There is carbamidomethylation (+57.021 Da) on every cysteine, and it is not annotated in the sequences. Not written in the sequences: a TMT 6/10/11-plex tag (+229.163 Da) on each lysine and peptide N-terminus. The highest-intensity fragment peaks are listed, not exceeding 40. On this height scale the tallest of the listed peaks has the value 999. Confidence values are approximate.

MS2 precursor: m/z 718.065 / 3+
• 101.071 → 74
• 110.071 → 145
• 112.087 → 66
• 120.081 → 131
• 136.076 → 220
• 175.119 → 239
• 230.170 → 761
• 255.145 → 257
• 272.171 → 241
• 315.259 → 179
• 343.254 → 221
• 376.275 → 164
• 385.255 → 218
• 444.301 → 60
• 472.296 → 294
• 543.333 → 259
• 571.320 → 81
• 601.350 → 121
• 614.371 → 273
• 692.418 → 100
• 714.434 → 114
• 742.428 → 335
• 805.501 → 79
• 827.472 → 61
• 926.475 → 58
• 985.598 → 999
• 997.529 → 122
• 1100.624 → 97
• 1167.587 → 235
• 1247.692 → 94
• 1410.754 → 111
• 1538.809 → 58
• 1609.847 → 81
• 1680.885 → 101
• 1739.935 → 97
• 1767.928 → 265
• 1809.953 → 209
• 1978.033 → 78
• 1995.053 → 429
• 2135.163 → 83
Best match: IEAAQYFDGKGEIPR (99%)
Molecular formula: C92[13C]8H156N22[15N]2O28
Cleavages seen: 12 of 14
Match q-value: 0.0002
Matched peaks: immonium Q = 101.071, immonium R-NH3 = 112.087, immonium F = 120.081, immonium Y = 136.076, y1 = 175.119, whole tag = 230.170, y2-NH3 = 255.145, y2 = 272.171, a1 = 315.259, b1 = 343.254, y3 = 385.255, a2 = 444.301, b2 = 472.296, b3 = 543.333, y5 = 571.320, GKGE internal = 601.350, b4 = 614.371, a5 = 714.434, b5 = 742.428, y7 = 985.598, y8 = 1100.624, b8 = 1167.587, y9 = 1247.692, y10 = 1410.754, y11 = 1538.809, y12 = 1609.847, y13 = 1680.885, a12 = 1739.935, b12 = 1767.928

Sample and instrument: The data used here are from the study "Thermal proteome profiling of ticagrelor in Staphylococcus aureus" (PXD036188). The sample is from Staphylococcus aureus. Conditions of this sample: tmt mix: ticagrelor doses and temperatures (2D thermal proteome profiling). Digestion protease: trypsin. Analysis was carried out on Q Exactive.